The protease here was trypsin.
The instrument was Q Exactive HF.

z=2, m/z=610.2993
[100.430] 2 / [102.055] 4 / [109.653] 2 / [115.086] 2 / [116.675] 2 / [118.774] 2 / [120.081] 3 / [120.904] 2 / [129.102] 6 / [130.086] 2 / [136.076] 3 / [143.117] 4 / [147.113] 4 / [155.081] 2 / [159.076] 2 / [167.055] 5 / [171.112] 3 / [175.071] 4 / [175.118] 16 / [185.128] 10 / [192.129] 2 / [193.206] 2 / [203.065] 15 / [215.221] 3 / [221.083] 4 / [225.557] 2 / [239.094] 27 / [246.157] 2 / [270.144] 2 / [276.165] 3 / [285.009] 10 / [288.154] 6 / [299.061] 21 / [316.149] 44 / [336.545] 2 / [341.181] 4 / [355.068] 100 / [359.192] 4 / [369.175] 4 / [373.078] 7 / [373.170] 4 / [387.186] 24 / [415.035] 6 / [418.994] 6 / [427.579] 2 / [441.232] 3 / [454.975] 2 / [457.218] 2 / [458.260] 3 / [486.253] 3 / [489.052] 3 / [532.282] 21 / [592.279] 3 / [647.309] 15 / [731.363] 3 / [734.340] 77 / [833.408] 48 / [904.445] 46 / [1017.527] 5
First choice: SDLAVSDQQTR
Est. probability: 0.99
Chemical formula: C48H82N16O21
Monoisotopic mass: 1218.5840 Da
Intensity explained: 58%
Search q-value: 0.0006
Observed mass: 1218.584 Da
Order not shown by the fragments: S1-D2
Annotated peaks: 734.340 -> y6, 833.408 -> y7, 904.445 -> y8, 316.149 -> b3, 387.186 -> b4, 532.282 -> y4, 175.118 -> y1, 203.065 -> b2, 647.309 -> y5, 185.128 -> int. LA, 288.154 -> a3, 1017.527 -> y9, 369.175 -> b4-H2O, 143.117 -> int. AV-CO, 175.071 -> a2, 373.170 -> int. AVSD, 359.192 -> a4, 171.112 -> int. AV, 458.260 -> a5, 486.253 -> b5, 276.165 -> y2